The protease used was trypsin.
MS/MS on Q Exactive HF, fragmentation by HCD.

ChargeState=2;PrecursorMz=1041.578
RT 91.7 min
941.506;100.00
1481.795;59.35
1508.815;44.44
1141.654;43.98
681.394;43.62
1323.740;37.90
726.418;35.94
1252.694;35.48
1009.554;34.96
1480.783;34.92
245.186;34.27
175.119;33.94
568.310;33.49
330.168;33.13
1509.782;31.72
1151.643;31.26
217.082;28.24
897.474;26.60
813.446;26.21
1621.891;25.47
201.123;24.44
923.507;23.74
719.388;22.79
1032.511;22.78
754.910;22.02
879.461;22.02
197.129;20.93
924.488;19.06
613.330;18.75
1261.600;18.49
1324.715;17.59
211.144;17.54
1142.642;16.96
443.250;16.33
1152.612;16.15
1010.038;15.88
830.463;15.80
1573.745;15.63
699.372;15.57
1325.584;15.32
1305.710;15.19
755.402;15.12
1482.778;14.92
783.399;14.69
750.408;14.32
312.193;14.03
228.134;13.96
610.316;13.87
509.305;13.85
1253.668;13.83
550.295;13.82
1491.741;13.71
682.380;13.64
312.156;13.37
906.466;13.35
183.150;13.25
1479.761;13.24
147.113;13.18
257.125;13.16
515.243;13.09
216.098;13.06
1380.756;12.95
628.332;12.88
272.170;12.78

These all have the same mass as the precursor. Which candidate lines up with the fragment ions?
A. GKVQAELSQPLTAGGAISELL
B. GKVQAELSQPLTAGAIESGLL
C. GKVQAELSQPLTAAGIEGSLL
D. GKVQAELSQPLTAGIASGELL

A. b and y ions matched: 15 for A, 11 for B, 10 for C and 11 for D.

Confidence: almost certain
Assignments: 245.186: y2; 257.125: int(AGGA); 312.156: int(ELS-H2O); 312.193: int(PLT); 330.168: int(ELS); 443.250: y4-H2O; 613.330: b6; 719.388: b15²⁺; 726.418: b7; 754.910: b16²⁺; 813.446: b8; 830.463: y9; 923.507: b9-H2O; 924.488: b9-NH3; 941.506: b9; 1141.654: y12; 1151.643: b11; 1252.694: b12; 1305.710: b13-H2O; 1323.740: b13; 1380.756: b14; 1508.815: b16; 1621.891: b17